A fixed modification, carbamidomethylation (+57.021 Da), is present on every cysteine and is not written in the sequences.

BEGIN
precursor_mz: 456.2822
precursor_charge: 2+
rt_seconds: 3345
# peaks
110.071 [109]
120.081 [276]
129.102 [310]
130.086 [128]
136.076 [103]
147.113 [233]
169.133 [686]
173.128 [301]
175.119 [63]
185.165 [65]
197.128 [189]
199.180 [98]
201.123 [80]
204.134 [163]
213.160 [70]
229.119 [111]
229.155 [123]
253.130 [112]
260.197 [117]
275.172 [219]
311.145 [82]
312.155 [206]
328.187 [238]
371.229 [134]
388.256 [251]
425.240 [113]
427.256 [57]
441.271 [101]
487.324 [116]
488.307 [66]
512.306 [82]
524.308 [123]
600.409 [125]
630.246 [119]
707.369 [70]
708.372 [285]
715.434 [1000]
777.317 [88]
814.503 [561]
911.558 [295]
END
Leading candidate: PVDLVLAGK
Reliability: 99%
PTMs: none; Chemical formula: C42H74N10O12; Calculated monoisotopic mass: 910.5488 Da; Error: +1.2 ppm; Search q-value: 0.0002; Termini: one end was not made by the enzyme; Order not fixed by the main ion series: none
Peak assignments: 147.113 [y1] | 204.134 [y2] | 275.172 [y3] | 388.256 [y4] | 487.324 [y5] | 600.409 [y6] | 715.434 [y7] | 814.503 [y8] | 197.128 [b2] | 312.155 [b3] | 425.240 [b4] | 524.308 [b5] | 129.102 [y1-H2O] | 130.086 [y1-NH3] | 371.229 [y4-NH3] | 169.133 [a2] | 911.558 [p] | 185.165 [LV-CO internal] | 201.123 [DL-CO internal] | 213.160 [LV internal] | 229.119 [DL internal] | 328.187 [VDL internal] | 427.256 [VDLV internal] | 441.271 [DLVL internal]

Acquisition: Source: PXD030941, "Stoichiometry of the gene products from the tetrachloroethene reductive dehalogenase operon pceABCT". The digestion used trypsin. The instrument used was Orbitrap Exploris 480.